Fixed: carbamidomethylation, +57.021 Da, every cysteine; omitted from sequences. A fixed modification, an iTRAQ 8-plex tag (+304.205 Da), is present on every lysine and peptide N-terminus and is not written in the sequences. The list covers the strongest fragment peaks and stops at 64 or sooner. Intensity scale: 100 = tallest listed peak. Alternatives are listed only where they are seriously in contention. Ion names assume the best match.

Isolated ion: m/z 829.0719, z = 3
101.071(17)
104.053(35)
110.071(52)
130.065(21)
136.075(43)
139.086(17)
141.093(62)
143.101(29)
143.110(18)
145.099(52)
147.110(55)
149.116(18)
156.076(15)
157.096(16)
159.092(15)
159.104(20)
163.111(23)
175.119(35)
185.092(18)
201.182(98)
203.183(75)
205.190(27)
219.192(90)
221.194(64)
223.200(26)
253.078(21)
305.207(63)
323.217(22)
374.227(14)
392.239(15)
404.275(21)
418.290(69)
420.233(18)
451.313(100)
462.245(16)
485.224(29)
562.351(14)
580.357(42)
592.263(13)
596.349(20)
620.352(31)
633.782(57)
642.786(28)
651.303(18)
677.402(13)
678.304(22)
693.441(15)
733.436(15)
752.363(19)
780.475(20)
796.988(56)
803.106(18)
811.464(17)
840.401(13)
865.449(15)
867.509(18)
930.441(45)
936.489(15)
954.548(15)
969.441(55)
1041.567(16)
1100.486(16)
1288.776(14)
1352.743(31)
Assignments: 451.31 y1+ +K | 580.36 y2+ +E | 693.44 y3+ +L | 780.48 y4+ +S | 867.51 y5+ +S | 954.55 y6+ +S | 1041.57 y7+ +S | 420.23 b1+ +D | 1100.49 b6+ | 562.35 y2-H2O+ | 392.24 a1+ | 101.07 imm Q | 104.05 imm M
Putative IDs:
#1 DFEQEM[Oxidation]TTAASSSSLEK | 0.99
Mods: oxidation on M6
Calculated mass: 2484.2151 Da
Precursor error: -8.5 ppm
Bonds covered: 9 of 16
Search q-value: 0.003
Neutral mass: 2484.194 Da
Cleavage: one end was not made by the enzyme
Order taken from the database: F2-M6, T7-A10

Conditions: The sample comes from Penaeus vannamei. Digestion protease: trypsin. Spectra from Q Exactive HF.